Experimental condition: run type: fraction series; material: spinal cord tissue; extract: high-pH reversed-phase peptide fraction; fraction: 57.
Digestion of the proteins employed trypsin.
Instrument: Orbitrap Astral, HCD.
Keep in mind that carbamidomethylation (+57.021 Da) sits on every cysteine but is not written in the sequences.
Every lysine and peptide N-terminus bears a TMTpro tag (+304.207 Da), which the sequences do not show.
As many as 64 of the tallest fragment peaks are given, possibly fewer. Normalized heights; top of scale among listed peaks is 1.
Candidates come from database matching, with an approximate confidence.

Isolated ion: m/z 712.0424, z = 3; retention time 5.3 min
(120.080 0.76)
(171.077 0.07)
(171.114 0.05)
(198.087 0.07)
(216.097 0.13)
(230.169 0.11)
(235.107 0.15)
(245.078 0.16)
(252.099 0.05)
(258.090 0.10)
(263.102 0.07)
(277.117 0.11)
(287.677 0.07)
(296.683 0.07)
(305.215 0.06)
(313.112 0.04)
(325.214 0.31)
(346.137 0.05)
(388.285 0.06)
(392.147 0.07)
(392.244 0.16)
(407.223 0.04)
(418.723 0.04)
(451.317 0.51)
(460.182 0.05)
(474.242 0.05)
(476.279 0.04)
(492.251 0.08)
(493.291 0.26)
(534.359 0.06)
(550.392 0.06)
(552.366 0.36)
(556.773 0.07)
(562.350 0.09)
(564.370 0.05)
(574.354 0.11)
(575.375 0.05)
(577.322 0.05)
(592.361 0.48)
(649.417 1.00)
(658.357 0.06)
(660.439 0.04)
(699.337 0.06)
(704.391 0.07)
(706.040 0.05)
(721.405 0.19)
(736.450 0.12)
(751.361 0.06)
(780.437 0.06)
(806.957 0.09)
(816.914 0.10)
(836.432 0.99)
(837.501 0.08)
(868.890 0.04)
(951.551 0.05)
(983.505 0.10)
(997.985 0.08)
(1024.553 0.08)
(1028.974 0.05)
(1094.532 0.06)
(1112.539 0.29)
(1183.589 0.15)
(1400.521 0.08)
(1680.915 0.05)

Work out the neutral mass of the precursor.
2133.105 Da, where the mass equals 3 times (m/z − 1.00728).

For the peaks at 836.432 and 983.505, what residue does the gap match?
The observed gap, 147.073, agrees with the residue mass of phenylalanine (F), 147.068.

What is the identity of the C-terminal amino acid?
K (lysine).

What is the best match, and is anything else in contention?
STVEDFEANTSPTK (prob. 99%)

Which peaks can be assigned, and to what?
y1 451.317
y2 552.366
y3 649.417
y3²⁺ 325.214
y4 736.450
y5 837.501
y6 951.551
y6²⁺ 476.279
b1 392.244
b2 493.291
b3 592.361
b4 721.405
b5 836.432
b6 983.505
b7 1112.539
b8 1183.589
y2-H2O 534.359
b3-H2O 574.354
b7-H2O 1094.532
a3 564.370
p-H2O³⁺ 706.040
internal NT-H2O 198.087
internal NT 216.097
internal DF-CO 235.107
internal ED 245.078
internal DF 263.102
internal FE 277.117
internal EDF 392.147
immonium F 120.080
tag ion 305.215

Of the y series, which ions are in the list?
y1, y2, y3, y4, y5 and y6.

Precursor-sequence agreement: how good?
Error in ppm: -1.5 (calculated m/z 712.0435).

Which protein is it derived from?
Protein FAM171B (FAM171B, Q6P995), residues 784 to 797.